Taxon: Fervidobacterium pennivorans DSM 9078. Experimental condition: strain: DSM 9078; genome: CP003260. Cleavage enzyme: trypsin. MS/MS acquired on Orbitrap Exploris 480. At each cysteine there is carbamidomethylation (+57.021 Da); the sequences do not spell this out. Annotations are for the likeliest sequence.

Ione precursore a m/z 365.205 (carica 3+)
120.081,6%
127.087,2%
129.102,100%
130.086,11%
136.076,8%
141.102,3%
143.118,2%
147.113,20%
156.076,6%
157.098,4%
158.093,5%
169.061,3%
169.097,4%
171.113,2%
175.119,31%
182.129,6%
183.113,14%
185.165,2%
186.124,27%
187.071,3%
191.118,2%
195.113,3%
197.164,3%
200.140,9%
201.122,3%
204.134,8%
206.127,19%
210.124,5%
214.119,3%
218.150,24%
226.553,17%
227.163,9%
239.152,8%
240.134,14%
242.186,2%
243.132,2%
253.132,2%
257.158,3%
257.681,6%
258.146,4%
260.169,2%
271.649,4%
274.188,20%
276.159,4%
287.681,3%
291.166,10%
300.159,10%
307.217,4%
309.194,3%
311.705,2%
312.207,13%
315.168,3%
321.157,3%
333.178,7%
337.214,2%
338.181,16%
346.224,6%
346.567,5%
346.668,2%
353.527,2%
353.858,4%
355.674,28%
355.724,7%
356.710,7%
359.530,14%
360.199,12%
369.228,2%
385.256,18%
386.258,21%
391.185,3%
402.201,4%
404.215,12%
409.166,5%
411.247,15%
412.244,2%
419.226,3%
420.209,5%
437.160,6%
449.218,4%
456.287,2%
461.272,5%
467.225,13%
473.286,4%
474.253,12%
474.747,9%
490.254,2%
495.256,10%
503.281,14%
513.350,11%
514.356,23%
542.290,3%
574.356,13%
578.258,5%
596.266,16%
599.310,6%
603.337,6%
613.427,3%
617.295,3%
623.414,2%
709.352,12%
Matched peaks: b2-H2O++ = 120.081, Y immonium = 136.076, y1-NH3 = 158.093, y1 = 175.119, b2-H2O = 239.152, b2-NH3 = 240.134, b2 = 257.158, y2-NH3 = 321.157, y2 = 338.181, y5-NH3++ = 346.668, prec-NH3+++ = 359.530, b3 = 385.256, y6++ = 419.226, y3-H2O = 449.218, y3 = 467.225, y7-H2O++ = 474.253, y7-NH3++ = 474.747, y4-H2O = 578.258, y4 = 596.266, y5 = 709.352
What it could be:
1. KQKIEEYR | 0.99
Matched intensity: 23%
Bond coverage: 6 of 7
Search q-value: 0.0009
Protein's organism: Fervidobacterium pennivorans
Precursor neutral mass: 1092.593 Da
Order taken from the database: K1-Q2